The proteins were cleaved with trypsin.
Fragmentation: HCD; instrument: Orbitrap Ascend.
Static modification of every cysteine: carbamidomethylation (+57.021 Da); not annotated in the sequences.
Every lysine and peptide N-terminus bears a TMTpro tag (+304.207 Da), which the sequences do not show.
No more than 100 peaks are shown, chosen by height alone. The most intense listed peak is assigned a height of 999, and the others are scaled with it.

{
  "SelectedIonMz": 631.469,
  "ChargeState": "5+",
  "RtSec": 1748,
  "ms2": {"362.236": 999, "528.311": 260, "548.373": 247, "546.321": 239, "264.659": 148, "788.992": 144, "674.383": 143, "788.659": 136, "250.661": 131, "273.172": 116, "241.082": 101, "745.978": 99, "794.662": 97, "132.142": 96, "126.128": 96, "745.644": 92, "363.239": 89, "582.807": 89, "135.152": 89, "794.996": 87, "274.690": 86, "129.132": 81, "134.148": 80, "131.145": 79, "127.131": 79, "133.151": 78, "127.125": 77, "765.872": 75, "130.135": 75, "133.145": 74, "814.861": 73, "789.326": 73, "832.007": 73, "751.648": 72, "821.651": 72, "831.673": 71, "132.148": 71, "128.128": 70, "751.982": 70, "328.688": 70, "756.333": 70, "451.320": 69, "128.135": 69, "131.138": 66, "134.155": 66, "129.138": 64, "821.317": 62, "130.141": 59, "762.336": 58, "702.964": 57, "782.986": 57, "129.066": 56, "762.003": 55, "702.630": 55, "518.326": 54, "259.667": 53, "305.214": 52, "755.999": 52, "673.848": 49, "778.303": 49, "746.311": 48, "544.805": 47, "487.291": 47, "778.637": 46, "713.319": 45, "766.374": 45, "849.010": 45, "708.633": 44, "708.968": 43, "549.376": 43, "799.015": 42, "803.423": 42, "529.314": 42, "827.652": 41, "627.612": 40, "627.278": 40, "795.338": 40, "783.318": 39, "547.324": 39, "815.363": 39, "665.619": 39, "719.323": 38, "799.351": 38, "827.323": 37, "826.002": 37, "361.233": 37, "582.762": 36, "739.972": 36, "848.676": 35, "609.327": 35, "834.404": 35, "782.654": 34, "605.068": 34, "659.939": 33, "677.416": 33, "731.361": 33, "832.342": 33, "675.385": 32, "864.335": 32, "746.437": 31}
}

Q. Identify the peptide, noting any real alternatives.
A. GPSQEEEDNHS[Phospho]DEEDRAS[Phospho]EPK - confident, 99%

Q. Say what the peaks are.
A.
- reporter, 126.128
- reporter, 127.125
- reporter, 127.131
- reporter, 128.128
- reporter, 128.135
- reporter, 129.132
- reporter, 129.138
- reporter, 130.135
- reporter, 130.141
- reporter, 131.138
- reporter, 131.145
- reporter, 132.142
- reporter, 132.148
- reporter, 133.145
- reporter, 133.151
- reporter, 134.148
- reporter, 134.155
- reporter, 135.152
- y(2)²⁺, 274.690
- cleaved tag, 305.214
- b(1), 362.236
- b(1)+i, 363.239
- y(1), 451.320
- y(6)-H3PO4²⁺, 487.291
- a(3), 518.326
- b(3)-H2O, 528.311
- b(3)-H2O+i, 529.314
- y(7)-H3PO4²⁺, 544.805
- b(3), 546.321
- b(3)+i, 547.324
- y(2), 548.373
- y(2)+i, 549.376
- y(8)-H3PO4²⁺, 609.327
- y(13)³⁺, 659.939
- y(9)-H3PO4²⁺, 673.848
- b(4), 674.383
- b(4)+i, 675.385
- y(3), 677.416
- y(10)-H3PO4²⁺, 731.361
- y(4)-H3PO4, 746.437
- b(5), 803.423
- y(11)-H3PO4²⁺, 814.861
- y(11)-H3PO4²⁺+i, 815.363
- y(17)³⁺, 827.323
- y(17)³⁺+i, 827.652

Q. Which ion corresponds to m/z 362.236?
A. The signal at m/z 362.236 is annotated b(1): the first residue (G), charge 1+.